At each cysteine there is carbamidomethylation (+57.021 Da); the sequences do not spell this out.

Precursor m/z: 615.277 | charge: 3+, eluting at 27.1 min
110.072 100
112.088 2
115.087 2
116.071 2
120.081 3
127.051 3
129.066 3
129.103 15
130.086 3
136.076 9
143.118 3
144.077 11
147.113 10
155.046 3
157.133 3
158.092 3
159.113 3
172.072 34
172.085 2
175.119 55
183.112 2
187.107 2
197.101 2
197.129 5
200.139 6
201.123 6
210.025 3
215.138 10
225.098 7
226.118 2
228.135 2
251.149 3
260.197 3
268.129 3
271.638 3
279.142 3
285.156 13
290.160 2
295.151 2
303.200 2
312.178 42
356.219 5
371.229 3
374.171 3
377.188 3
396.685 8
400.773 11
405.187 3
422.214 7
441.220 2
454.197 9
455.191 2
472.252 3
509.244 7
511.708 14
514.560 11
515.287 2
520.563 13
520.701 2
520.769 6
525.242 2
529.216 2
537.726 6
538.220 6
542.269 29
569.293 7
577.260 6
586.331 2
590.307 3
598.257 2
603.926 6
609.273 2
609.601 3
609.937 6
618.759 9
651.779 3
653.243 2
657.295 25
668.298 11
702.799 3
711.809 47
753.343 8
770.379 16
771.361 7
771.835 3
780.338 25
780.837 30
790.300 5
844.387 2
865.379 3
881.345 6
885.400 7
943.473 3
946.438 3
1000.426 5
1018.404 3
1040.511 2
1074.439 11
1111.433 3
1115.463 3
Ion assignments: 110.072: imm. H | 112.088: imm. R-NH3 | 144.077: a2 | 155.046: b2-NH3 | 158.092: y1-NH3 | 159.113: int. SV-CO | 172.072: b2 | 175.119: y1 | 187.107: int. SV | 197.101: int. HS-CO | 225.098: int. HS | 251.149: int. LH | 268.129: b3-NH3 | 271.638: y4++ | 285.156: b3 | 295.151: y2-NH3 | 312.178: y2 | 405.187: b4-NH3 | 422.214: b4 | 441.220: y3 | 509.244: b5 | 520.563: y13+++ | 525.242: y4-NH3 | 529.216: b10-NH3++ | 537.726: b10++ | 542.269: y4 | 577.260: y15+++ | 590.307: b6-H2O | 609.273: prec-H2O+++ | 609.601: prec-NH3+++ | 609.937: prec-NH3+++ 13C | 618.759: y10++ | 651.779: b12++ | 657.295: y5 | 668.298: y11++ | 702.799: y12-H2O++ | 711.809: y12++ | 770.379: y6 | 780.338: y13++ | 780.837: y13++ 13C | 844.387: b8 | 885.400: y7 | 1000.426: y8 | 1074.439: b10
Ranking:
1. NGLHSVVDDDLDTEHR with a sodium ion in place of a proton (+21.982 Da) (unlocalised) (90%)

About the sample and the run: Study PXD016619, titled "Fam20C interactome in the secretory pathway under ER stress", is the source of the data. The sample material stems from Homo sapiens. Anti-FLAG immunoprecipitation from HepG2 lysates, SDS-PAGE, in-gel trypsin digestion; nano-LC on C18 column, Q Exactive, data-dependent top-20 HCD, positive mode. Sample details: strain: HepG2; material: cells; genotype: FLAG-tagged Fam20C overexpression; extract: anti-FLAG immunoprecipitation, in-gel digest. The protease used was trypsin. MS instrument: Q Exactive | fragmentation: HCD.